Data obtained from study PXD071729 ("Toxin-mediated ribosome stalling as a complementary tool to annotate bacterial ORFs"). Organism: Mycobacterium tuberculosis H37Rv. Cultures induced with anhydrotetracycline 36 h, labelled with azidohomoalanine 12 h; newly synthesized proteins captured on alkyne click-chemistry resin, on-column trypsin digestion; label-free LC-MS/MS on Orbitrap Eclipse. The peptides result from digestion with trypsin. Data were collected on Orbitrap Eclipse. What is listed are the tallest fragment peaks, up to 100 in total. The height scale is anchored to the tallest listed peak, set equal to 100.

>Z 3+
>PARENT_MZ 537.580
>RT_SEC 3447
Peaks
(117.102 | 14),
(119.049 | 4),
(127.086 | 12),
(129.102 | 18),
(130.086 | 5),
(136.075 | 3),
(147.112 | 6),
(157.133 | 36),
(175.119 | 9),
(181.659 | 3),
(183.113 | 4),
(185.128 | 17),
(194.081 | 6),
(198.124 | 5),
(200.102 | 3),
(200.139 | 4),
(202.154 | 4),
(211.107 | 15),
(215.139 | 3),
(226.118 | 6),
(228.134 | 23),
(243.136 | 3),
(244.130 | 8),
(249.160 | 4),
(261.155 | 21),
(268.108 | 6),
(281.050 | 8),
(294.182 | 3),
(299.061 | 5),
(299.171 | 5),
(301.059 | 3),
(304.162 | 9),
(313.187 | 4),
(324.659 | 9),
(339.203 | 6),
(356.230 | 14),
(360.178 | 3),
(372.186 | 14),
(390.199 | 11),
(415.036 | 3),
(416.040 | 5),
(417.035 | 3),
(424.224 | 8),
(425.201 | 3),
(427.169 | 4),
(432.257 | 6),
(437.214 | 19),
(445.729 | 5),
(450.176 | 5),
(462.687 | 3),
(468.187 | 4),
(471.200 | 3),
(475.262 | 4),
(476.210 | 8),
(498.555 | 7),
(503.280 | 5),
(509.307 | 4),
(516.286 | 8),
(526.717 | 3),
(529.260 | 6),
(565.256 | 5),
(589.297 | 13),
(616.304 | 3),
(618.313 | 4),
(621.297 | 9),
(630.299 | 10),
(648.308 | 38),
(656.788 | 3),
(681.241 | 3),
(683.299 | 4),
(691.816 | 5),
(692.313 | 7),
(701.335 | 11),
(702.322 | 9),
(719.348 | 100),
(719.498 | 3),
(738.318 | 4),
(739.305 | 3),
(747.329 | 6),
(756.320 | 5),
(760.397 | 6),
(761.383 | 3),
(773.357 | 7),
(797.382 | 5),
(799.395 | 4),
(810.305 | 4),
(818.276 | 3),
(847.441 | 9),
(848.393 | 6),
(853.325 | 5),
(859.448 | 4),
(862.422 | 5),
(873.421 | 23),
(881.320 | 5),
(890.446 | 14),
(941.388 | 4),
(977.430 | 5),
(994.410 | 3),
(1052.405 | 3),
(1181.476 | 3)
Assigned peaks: 147.112 y1 +K, 261.155 y2 +N, 390.199 y3 +E, 503.280 y4 +L, 756.320 y6 +ND(al), 941.388 y8 +AN, 471.200 y8++, 656.788 y11++ +LEE, 692.313 y12++ +A, 228.134 b2 +VQ, 299.171 b3 +A, 129.102 y1-H2O, 130.086 y1-NH3, 244.130 y2-NH3, 372.186 y3-H2O, 243.136 y4-H2O++, 853.325 y7-NH3, 427.169 y7-NH3++, 462.687 y8-NH3++, 526.717 y9-H2O++, 1181.476 y10-H2O, 683.299 y12-H2O++, 747.329 y13-H2O++, 211.107 b2-NH3, 200.139 a2, 313.187 int. QAL
Top hit: VQALEEANNDLENK with an aluminium ion in place of three protons (+23.958 Da) (unlocalised)
ID confidence: high
Protein match: Keratin, type I cytoskeletal 9 (KRT9, P35527)
Neutral mass: 1609.718 Da